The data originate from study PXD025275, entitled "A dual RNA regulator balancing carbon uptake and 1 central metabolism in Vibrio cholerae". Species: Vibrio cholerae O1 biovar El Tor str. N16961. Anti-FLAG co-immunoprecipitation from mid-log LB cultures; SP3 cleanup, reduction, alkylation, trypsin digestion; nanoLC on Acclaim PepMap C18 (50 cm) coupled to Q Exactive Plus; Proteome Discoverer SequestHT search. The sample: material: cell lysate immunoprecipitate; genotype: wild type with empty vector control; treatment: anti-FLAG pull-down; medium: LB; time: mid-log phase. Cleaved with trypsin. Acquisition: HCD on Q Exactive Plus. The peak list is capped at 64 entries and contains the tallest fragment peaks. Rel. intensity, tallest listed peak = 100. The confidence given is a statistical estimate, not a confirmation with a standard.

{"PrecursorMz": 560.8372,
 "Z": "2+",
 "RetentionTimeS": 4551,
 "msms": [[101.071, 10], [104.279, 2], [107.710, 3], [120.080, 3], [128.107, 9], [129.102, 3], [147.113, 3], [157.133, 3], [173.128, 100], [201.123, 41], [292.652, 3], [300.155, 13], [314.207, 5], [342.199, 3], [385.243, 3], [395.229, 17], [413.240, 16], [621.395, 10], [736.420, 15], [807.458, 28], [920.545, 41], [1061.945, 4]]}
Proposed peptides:
1. TVIADLLFTK (prob. 0.99)
Theoretical neutral mass: 1119.6540 Da
Error: +5.2 ppm
Bonds covered: 6 of 9
Species: Vibrio cholerae
What each peak is: 120.080 is Imm-F; 129.102 is y1-H2O; 147.113 is y1; 173.128 is a2; 201.123 is b2; 300.155 is internal-IAD; 314.207 is b3; 342.199 is internal-DLL; 385.243 is b4; 395.229 is y3; 413.240 is internal-IADL; 621.395 is y5; 736.420 is y6; 807.458 is y7; 920.545 is y8